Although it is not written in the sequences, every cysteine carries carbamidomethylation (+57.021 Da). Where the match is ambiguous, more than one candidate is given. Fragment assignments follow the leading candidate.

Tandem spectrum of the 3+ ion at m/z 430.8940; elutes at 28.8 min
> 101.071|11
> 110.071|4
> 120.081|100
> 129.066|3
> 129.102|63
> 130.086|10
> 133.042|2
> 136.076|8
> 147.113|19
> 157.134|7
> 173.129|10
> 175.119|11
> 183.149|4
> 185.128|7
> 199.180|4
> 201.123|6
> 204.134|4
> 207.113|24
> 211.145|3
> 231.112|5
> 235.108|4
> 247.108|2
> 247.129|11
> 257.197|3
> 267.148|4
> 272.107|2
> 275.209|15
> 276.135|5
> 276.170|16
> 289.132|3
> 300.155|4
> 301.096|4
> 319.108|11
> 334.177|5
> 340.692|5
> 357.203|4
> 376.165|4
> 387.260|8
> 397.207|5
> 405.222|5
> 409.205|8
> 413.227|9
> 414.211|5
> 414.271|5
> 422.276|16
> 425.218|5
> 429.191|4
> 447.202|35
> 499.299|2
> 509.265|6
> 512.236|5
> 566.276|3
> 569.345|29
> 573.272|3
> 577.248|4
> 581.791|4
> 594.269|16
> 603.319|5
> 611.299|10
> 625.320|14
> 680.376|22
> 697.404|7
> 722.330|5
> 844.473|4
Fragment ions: y1 (147.113), y2 (275.209), y3 (422.276), y4 (569.345), y5 (697.404), y6 (844.473), y9²⁺ (581.791), b2 (289.132), b3 (376.165), b4 (447.202), b5 (594.269), b6 (722.330), y1-H2O (129.102), y1-NH3 (130.086), y2-H2O (257.197), y5-NH3 (680.376), y5-NH3²⁺ (340.692), y9-NH3²⁺ (573.272), b2-NH3 (272.107), b4-H2O (429.191), b5-NH3 (577.248), a5 (566.276), parent-NH3³⁺ (425.218), internal FQ (276.135), internal FK (276.170), internal CSA-H2O (301.096), internal CSA (319.108), imm(Q) (101.071), imm(F) (120.081), imm(C(cam)) (133.042)
Top hit: KCSAFQFFKK
Confidence in the match: 99%
Modifications: only the fixed ones | Monoisotopic mass: 1289.6591 Da | Mass error: +0.9 ppm | Explained intensity: 66% | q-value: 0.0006 | Residues whose order the peaks leave open: none

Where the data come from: Conditions of this sample: run type: standard; material: synthetic tryptic peptide pool. Acquired on Orbitrap Fusion ETD with HCD. The peptides are synthetic standards.